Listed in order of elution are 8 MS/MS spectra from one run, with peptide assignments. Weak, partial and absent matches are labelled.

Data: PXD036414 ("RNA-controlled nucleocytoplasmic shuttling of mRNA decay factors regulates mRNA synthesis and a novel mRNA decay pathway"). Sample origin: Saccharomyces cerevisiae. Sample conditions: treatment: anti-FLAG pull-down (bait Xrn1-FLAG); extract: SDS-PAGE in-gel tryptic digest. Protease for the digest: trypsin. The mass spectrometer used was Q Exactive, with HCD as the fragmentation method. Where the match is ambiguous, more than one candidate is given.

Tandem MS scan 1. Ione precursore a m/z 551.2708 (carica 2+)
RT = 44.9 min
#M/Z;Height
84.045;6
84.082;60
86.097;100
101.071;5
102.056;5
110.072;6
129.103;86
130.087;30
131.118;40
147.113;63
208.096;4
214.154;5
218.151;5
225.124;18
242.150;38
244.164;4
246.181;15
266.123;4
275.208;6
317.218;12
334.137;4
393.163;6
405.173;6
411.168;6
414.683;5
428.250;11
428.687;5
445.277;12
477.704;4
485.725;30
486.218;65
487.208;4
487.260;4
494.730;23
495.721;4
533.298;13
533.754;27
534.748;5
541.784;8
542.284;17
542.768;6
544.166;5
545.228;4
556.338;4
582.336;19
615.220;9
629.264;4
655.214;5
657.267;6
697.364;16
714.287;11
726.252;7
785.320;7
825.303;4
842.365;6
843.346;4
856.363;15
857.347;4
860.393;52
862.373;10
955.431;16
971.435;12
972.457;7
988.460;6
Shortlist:
- LQM[Dioxidation]DHQAVK (90%)
Fragment assignments: 84.045 (Imm-Q-NH3), 84.082 (Imm-K-NH3), 86.097 (Imm-L/I), 101.071 (Imm-Q), 110.072 (Imm-H), 129.103 (y1-H2O), 130.087 (y1-NH3), 147.113 (y1), 214.154 (a2), 225.124 (b2-NH3), 242.150 (b2), 246.181 (y2), 266.123 (int HQ), 317.218 (y3), 393.163 (b6 2+), 428.250 (y4-NH3), 428.687 (b7 2+), 445.277 (y4), 485.725 (y8-H2O 2+), 486.218 (y8-NH3 2+), 494.730 (y8 2+), 582.336 (y5), 657.267 (b5), 697.364 (y6), 785.320 (b6), 856.363 (b7), 860.393 (y7), 955.431 (b8), 988.460 (y8)

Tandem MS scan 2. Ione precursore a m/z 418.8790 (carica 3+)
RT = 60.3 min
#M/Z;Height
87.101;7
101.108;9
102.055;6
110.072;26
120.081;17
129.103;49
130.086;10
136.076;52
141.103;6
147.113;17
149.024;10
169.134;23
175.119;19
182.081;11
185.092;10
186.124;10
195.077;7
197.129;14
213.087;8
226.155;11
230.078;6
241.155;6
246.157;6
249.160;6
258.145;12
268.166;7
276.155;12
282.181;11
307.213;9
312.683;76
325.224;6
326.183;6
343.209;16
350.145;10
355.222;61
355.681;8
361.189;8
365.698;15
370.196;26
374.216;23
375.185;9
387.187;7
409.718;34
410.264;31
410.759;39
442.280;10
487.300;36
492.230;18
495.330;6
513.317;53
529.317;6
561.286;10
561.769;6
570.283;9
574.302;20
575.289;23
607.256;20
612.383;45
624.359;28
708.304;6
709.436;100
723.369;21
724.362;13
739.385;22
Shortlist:
- LK[Carbamidomethyl]FTTDSEEK (25%)
- [Carbamidomethyl]-LKFTTDSEEK (10%)
Same sequence; the site is what is uncertain.
Fragment assignments (top candidate): 101.108 (Imm-K), 102.055 (Imm-E), 120.081 (Imm-F), 129.103 (y1-H2O), 130.086 (y1-NH3), 141.103 (b2-H2O 2+), 147.113 (y1), 258.145 (y2-H2O), 276.155 (y2), 282.181 (b2-NH3), 387.187 (y3-H2O), 492.230 (y4), 529.317 (b4-H2O), 607.256 (y5), 708.304 (y6)

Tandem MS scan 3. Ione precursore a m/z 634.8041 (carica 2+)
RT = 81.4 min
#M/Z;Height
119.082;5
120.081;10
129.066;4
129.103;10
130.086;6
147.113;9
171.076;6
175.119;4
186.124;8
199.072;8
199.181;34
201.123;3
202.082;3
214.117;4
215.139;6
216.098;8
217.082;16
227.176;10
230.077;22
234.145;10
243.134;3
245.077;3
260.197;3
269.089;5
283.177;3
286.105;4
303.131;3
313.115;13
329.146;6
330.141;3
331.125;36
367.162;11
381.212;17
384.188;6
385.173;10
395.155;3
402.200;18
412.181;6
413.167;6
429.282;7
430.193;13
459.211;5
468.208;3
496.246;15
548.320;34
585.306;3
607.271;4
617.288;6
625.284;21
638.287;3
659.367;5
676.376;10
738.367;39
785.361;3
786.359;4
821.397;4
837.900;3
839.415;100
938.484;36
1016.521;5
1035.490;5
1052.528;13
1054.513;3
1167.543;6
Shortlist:
- TN[Deamidated]NVTLEDFSK (98%)
Fragment assignments: 120.081 (Imm-F), 129.103 (y1-H2O), 130.086 (y1-NH3), 147.113 (y1), 186.124 (int NV-CO), 199.072 (b2-H2O), 201.123 (int VT), 202.082 (int N[Deamidated]N-CO), 214.117 (int NV), 215.139 (int TL), 217.082 (b2), 230.077 (int N[Deamidated]N), 234.145 (y2), 243.134 (int LE), 245.077 (int ED), 303.131 (a3), 313.115 (b3-H2O), 329.146 (int N[Deamidated]NV), 331.125 (b3), 381.212 (y3), 402.200 (a4), 412.181 (b4-H2O), 413.167 (b4-NH3), 430.193 (b4), 459.211 (int TLED), 496.246 (y4), 607.271 (y5-H2O), 625.284 (y5), 738.367 (y6), 839.415 (y7), 938.484 (y8), 1052.528 (y9)

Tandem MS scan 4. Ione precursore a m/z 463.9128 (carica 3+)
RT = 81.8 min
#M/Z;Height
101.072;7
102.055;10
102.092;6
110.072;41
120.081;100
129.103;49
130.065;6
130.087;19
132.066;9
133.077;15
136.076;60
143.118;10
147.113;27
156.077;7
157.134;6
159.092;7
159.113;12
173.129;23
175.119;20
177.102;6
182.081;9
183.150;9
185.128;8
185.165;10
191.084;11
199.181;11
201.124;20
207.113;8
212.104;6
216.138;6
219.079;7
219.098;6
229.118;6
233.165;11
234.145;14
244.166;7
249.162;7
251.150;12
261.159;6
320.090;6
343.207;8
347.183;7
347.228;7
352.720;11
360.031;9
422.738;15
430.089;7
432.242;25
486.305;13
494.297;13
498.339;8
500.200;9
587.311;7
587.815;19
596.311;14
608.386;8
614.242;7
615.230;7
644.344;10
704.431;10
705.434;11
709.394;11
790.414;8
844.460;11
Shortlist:
- N[Deamidated]GM[Oxidation]LIPNFPNKK (40%)
Fragment assignments: 120.081 (Imm-F), 129.103 (y1-H2O), 130.087 (y1-NH3), 147.113 (y1), 320.090 (b3), 422.738 (y7 2+), 486.305 (y4), 844.460 (y7)

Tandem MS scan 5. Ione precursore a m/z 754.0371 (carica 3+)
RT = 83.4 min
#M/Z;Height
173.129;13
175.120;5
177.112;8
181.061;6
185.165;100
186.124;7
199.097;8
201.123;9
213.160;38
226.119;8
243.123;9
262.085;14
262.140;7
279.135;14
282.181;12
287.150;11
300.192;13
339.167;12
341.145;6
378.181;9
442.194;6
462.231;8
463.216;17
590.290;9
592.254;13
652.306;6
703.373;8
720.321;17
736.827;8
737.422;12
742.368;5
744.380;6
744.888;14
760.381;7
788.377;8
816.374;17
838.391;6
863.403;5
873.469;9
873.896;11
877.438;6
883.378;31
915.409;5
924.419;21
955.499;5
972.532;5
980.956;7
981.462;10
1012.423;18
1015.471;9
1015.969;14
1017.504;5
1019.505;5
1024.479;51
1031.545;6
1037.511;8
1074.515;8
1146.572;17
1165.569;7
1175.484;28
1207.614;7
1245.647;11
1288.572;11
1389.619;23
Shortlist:
- LVSLTDGK[Carbamidomethyl]TIYEYQESNDK (70%)
- LVSLTD[Carbamidomethyl]GKTIYEYQESNDK (5%)
Same sequence; the site is what is uncertain.
Fragment assignments (top candidate): 173.129 (int SL-CO), 185.165 (a2), 201.123 (int SL), 213.160 (b2), 262.140 (y2), 282.181 (b3-H2O), 300.192 (b3), 442.194 (y7 2+), 463.216 (y4), 592.254 (y5), 720.321 (y6), 873.896 (y14 2+), 883.378 (y7), 915.409 (y15-H2O 2+), 924.419 (y15 2+), 972.532 (b9), 980.956 (y16 2+), 981.462 (y16 2+ isotope), 1012.423 (y8), 1015.471 (y17-H2O 2+), 1015.969 (y17-NH3 2+), 1024.479 (y17 2+), 1175.484 (y9), 1288.572 (y10), 1389.619 (y11)

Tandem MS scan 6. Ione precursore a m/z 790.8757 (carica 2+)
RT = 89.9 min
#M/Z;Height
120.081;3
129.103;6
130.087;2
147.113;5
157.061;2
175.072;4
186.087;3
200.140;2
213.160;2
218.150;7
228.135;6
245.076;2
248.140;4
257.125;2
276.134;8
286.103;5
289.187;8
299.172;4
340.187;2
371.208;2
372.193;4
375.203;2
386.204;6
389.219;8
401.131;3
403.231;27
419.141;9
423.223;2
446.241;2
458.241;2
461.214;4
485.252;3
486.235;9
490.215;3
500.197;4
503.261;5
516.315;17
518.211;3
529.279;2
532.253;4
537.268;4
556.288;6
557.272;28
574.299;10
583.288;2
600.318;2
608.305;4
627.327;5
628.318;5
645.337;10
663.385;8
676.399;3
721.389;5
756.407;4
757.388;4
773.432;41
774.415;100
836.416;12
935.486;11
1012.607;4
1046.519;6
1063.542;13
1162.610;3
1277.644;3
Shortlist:
- SSEN[Deamidated]VQVDLANFEK (99%)
Fragment assignments: 120.081 (Imm-F), 129.103 (y1-H2O), 130.087 (y1-NH3), 147.113 (y1), 157.061 (b2-H2O), 175.072 (b2), 286.103 (b3-H2O), 299.172 (int LAN), 401.131 (b4-H2O), 419.141 (b4), 423.223 (y3), 446.241 (int LANF), 490.215 (a5), 500.197 (b5-H2O), 518.211 (b5), 537.268 (y4), 608.305 (y5), 721.389 (y6), 836.416 (y7), 935.486 (y8), 1046.519 (y9-NH3), 1063.542 (y9), 1162.610 (y10), 1277.644 (y11)

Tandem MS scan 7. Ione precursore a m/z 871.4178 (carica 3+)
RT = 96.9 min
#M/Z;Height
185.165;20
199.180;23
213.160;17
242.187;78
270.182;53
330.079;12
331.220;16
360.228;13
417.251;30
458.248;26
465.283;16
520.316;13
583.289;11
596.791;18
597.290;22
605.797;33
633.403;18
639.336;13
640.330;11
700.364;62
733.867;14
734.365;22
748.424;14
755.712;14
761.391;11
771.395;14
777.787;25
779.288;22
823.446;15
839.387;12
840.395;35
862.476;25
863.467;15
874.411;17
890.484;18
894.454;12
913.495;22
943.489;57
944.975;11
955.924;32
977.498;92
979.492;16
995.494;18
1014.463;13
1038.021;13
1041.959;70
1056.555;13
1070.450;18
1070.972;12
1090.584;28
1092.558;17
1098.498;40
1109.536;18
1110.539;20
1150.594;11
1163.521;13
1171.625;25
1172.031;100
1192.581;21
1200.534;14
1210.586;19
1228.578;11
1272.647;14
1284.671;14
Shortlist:
- [Carbamidomethyl]-VIFLGDYAYGGETTIDGYSSDRR (35%)
Fragment assignments: 242.187 (a2), 270.182 (b2), 331.220 (y2), 417.251 (b3), 840.395 (y7), 955.924 (y17 2+), 1041.959 (y19 2+), 1098.498 (y20 2+), 1163.521 (y21-NH3 2+), 1172.031 (y21 2+), 1228.578 (y22 2+)

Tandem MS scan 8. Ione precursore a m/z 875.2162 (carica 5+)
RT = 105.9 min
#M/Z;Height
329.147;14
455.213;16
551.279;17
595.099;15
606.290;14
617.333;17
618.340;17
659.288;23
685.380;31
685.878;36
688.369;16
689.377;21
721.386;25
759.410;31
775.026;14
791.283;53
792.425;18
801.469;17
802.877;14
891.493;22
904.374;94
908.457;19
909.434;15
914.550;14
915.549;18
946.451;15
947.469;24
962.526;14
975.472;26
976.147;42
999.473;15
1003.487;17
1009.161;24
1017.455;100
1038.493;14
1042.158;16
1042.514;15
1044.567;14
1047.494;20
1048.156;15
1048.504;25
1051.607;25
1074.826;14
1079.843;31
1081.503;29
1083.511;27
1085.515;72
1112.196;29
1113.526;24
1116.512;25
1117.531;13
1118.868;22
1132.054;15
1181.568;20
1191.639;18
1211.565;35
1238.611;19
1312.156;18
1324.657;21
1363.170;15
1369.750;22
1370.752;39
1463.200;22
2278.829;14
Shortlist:
- VGEEC[Carbamidomethyl]TDILVNDTSNTFLTVSHDQQELIQC[Carbamidomethyl]YEGGEIKK at M+2 (55%)
- VGEEC[Carbamidomethyl]TDILVNDTSN[Deamidated]TFLTVSHDQQELIQC[Carbamidomethyl]YEGGEIKK at M+1 (25%)
Deamidation and a 13C precursor both add about 1 Da.
Fragment assignments (top candidate): 329.147 (int VND), 606.290 (y10 2+), 791.283 (b7), 904.374 (b8), 908.457 (y23 3+), 946.451 (y24 3+), 975.472 (y25 3+), 1009.161 (y26 3+), 1017.455 (b9), 1047.494 (y27 3+), 1081.503 (y18 2+), 1083.511 (y9), 1085.515 (y28 3+), 1116.512 (b10), 1181.568 (y20 2+), 1211.565 (y10), 1324.657 (y11)